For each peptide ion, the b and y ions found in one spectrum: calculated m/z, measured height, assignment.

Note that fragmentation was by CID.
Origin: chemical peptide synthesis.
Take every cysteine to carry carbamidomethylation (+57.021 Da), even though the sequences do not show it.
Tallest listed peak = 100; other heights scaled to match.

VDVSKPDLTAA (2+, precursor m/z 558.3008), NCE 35
161.092 6 y2
215.103 37 b2
262.140 9 y3
314.171 25 b3
358.203 4 y7++
371.193 2 b7++
375.224 2 y4
401.203 23 b4
427.735 33 b8++
451.253 54 y9++
478.258 33 b9++
490.251 2 y5
508.767 12 y10++
513.777 58 b10++
529.298 60 b5
587.304 59 y6
626.351 7 b6
715.398 38 y7
741.378 9 b7
802.430 100 y8
854.462 30 b8
901.499 94 y9
955.509 85 b9
1016.526 11 y10
1026.547 2 b10

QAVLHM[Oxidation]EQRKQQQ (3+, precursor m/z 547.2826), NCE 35
408.228 67 y6++
614.796 83 y9++
671.338 67 y10++
720.872 100 y11++
747.386 33 b12++

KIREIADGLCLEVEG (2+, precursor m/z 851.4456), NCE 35
304.150 2 y3
398.287 3 b3
433.193 2 y4
442.253 2 b8++
498.795 2 b9++
527.330 5 b4
546.277 3 y5
578.811 5 b10++
635.353 11 b11++
640.414 9 b5
699.874 59 b12++
706.308 8 y6
711.451 12 b6
730.856 4 y13++
749.408 52 b13++
787.398 20 y14++
813.930 100 b14++
819.392 19 y7
826.478 59 b7
876.413 4 y8
883.500 2 b8
991.440 2 y9
996.584 19 b9
1062.477 3 y10
1156.614 3 b10
1175.561 1 y11
1269.698 9 b11
1304.604 1 y12
1398.741 6 b12
1460.705 1 y13
1497.809 2 b13
1573.789 2 y14

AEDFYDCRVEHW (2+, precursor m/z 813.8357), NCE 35
316.114 6 b3
342.156 12 y2
443.703 3 y6++
463.182 4 b4
471.199 4 y3
570.267 3 y4
578.740 2 b9++
582.748 5 y8++
626.246 4 b5
643.261 3 b10++
656.282 52 y9++
711.791 100 b11++
713.796 26 y10++
726.368 5 y5
741.273 14 b6
778.317 6 y11++
886.399 42 y6
901.303 2 b7
1001.426 19 y7
1057.404 7 b8
1156.473 16 b9
1164.489 14 y8
1285.515 51 b10
1311.557 2 y9
1422.574 6 b11
1426.584 3 y10

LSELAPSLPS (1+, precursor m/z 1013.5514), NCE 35
500.271 32 y5
514.287 4 b5
571.309 4 y6
611.340 2 b6
698.372 8 b7
811.456 100 b8
813.435 2 y8
908.509 2 b9

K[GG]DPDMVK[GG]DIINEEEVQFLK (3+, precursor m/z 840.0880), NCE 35
260.197 4 y2
351.150 2 b5++
358.172 46 b2
382.221 2 y6++
400.684 2 b6++
407.265 22 y3
446.742 2 y7++
455.225 3 b3
511.264 1 y8++
521.753 8 b7++
535.324 22 y4
568.285 4 y9++
570.252 14 b4
579.266 11 b8++
624.827 8 y10++
634.392 25 y5
635.808 47 b9++
681.369 9 y11++
692.350 38 b10++
701.292 24 b5
738.883 9 y12++
749.372 28 b11++
763.435 28 y6
800.361 66 b6
813.893 35 b12++
859.952 16 y13++
878.415 20 b13++
892.477 47 y7
909.486 13 y14++
942.936 15 b14++
975.006 21 y15++
992.470 21 b15++
1021.520 41 y8
1032.520 8 y16++
1042.499 12 b7
1056.499 34 b16++
1081.046 84 y17++
1130.034 21 b17++
1135.563 100 y9
1138.559 12 y18++
1157.526 12 b8
1186.576 17 b18++
1248.647 50 y10
1270.610 15 b9
1361.731 8 y11
1383.694 5 b10
1476.758 13 y12
1626.779 4 b12
1718.896 2 y13

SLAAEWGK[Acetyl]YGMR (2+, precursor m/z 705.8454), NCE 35
201.123 2 b2
272.160 13 b3
306.159 13 y2
343.198 7 b4
363.181 39 y3
377.189 4 y6++
443.227 2 b8++
470.229 4 y7++
472.240 15 b5
524.759 3 b9++
526.244 51 y4
534.750 4 y8++
570.269 13 y9++
605.787 45 y10++
618.790 1 b11++
658.320 37 b6
662.329 4 y11++
696.350 95 y5
715.341 3 b7
753.371 98 y6
885.446 27 b8
939.451 100 y7
1048.510 29 b9
1068.493 39 y8
1105.531 20 b10
1139.530 20 y9
1210.567 13 y10
1236.572 14 b11

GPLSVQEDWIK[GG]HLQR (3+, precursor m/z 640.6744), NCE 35
208.634 2 y3++
268.166 6 b3
277.164 2 y4++
303.178 3 y2
355.198 4 b4
398.233 5 y5++
416.262 3 y3
454.266 5 b5
547.815 10 y7++
553.320 11 y4
582.325 2 b6
605.328 10 y8++
669.849 15 y9++
711.367 1 b7
733.879 51 y10++
752.881 1 b12++
783.413 34 y11++
795.458 7 y5
809.423 6 b13++
826.394 3 b8
826.929 100 y12++
873.452 2 b14++
883.471 36 y13++
908.542 2 y6
1094.622 2 y7
1125.557 1 b10

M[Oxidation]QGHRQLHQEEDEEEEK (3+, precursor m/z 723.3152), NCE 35
267.624 2 y4++
276.101 20 b2
405.198 8 y3
434.216 5 b7++
470.182 12 b4
502.746 12 b8++
534.241 8 y4
566.775 8 b9++
582.731 2 y9++
626.283 10 b5
631.296 12 b10++
651.260 48 y10++
663.283 25 y5
695.818 43 b11++
707.802 25 y11++
753.331 30 b12++
754.341 12 b6
778.310 5 y6
817.852 22 b13++
849.882 22 y13++
867.425 15 b7
882.374 25 b14++
907.353 8 y7
918.411 15 y14++
946.922 100 y15++
1004.484 10 b8
1010.951 10 y16++
1011.416 32 b16++
1036.395 18 y8
1164.454 5 y9